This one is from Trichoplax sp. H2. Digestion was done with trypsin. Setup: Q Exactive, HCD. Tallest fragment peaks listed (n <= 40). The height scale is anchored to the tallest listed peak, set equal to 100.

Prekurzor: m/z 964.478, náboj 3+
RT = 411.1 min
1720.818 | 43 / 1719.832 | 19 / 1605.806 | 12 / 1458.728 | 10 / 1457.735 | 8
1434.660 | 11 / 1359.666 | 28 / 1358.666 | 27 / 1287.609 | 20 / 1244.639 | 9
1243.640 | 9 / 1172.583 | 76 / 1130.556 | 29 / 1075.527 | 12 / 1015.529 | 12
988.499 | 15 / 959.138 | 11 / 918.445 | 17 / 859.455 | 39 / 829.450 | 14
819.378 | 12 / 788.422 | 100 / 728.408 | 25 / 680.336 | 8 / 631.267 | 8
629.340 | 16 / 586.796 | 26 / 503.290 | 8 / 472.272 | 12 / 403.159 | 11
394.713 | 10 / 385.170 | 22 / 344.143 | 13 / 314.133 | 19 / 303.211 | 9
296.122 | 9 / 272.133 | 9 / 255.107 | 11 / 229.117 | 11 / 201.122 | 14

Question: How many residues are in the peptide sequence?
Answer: 26 residues long.

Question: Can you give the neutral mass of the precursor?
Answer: (m/z − 1.00728) × 3 = 2890.412 Da.

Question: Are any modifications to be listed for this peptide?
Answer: Negative.

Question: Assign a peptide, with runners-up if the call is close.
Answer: DRPLFVTWDIDVFDPSEAPSTGTAVR - 0.99

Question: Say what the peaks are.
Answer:
788.422  y8+
1172.583  y12+
859.455  y9+
1130.556  b9+
1359.666  b11+ isotope
1358.666  b11+
586.796  y12++
728.408  b6+
385.170  PSEA internal
1287.609  y13+
1719.832  b14+
314.133  PSE internal
629.340  b5+
988.499  y10+
829.450  b7+
201.122  VT internal
344.143  DID internal
1015.529  b8+
1075.527  y11+
403.159  TWD internal
229.117  DI internal
255.107  b2-NH3+
394.713  y8++
1458.728  b12+ isotope
272.133  b2+
296.122  PSE-H2O internal
1244.639  b10+ isotope
1243.640  b10+
503.290  y5+
1457.735  b12+

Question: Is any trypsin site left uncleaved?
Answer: No missed cleavages.

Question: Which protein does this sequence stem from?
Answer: Arginase (TRIADDRAFT_52723, B3RJY7, Trichoplax adhaerens), residues 252 to 277.

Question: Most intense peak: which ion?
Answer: You are looking at y8+ at m/z 788.422, which corresponds to the last 8 residues (PSTGTAVR), charge 1+.

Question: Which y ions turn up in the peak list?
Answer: y5, y8, y9, y10, y11, y12 and y13.